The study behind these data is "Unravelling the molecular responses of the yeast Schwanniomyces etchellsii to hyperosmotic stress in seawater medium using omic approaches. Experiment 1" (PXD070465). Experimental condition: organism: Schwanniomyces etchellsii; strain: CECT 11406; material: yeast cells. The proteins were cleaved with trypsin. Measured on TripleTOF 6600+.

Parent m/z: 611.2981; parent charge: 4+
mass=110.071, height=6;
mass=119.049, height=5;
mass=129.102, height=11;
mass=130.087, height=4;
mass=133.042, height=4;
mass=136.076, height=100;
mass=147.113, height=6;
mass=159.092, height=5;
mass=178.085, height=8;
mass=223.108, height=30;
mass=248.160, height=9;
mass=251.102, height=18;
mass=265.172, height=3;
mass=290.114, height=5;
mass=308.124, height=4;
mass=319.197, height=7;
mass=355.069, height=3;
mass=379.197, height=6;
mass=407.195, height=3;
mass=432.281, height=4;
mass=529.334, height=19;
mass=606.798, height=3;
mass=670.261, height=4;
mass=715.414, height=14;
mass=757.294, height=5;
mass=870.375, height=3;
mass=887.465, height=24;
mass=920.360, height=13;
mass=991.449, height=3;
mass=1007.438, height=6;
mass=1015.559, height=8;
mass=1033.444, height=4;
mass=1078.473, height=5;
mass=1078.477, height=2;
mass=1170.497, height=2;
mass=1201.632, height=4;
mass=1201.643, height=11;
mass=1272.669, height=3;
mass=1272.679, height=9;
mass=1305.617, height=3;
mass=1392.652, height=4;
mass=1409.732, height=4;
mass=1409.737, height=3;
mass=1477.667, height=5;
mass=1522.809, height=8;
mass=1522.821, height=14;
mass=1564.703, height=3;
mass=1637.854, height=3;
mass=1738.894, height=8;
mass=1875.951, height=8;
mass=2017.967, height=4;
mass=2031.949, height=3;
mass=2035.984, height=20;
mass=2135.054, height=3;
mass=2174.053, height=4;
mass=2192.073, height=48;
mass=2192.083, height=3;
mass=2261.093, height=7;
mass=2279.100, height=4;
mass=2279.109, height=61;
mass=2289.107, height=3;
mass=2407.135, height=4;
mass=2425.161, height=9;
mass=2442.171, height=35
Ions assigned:
imm. H: 110.071
y1-H2O+: 129.102
y1-NH3+: 130.087
imm. C(cam): 133.042
imm. Y: 136.076
y1+: 147.113
imm. W: 159.092
a2+: 223.108
y2+: 248.160
b2+: 251.102
y5++: 265.172
b3-H2O+: 290.114
b3+: 308.124
y3+: 319.197
a4+: 379.197
b4+: 407.195
y4+: 432.281
y5+: 529.334
precursor-H2O++++: 606.798
y6+: 715.414
y8+: 887.465
b8+: 920.360
y9+: 1015.559
b9+: 1033.444
b10+: 1170.497
y10+: 1201.632
y11+: 1272.669
y12+: 1409.732
y13+: 1522.821
y14+: 1637.854
y15+: 1738.894
y16+: 1875.951
y17-H2O+: 2017.967
y17+: 2035.984
y18+: 2135.054
y19-H2O+: 2174.053
y19+: 2192.073
y20-H2O+: 2261.093
y20+: 2279.100
precursor+: 2442.171
Call: YSGVC[Carbamidomethyl]HTDLHAWKGDWPLATK (0.99)
Measured neutral mass: 2441.163 Da | Order taken from the database: G14-D15